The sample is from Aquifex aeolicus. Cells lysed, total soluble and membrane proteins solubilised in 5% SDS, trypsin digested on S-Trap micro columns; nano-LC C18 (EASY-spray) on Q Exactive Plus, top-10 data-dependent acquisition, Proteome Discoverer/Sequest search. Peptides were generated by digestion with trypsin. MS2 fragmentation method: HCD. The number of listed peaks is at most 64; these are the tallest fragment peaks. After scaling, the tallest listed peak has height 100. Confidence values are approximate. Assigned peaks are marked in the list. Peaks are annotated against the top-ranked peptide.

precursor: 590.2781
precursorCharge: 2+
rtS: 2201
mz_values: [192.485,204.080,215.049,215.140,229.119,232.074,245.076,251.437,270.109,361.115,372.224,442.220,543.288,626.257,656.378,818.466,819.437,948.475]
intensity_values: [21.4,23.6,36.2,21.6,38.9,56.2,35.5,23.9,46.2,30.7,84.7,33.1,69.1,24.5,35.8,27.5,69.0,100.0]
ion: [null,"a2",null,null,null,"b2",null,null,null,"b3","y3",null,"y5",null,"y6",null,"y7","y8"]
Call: AC(+57.02)EYIGNPQK - very strong, 99%
Elemental formula: C50H78N14O17S | Monoisotopic mass: 1178.5390 Da | Bond coverage: 5 of 9 | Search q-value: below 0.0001 | From protein: tetrahydrofolate synthase (folC, O67833) | Taxon: Aquifex aeolicus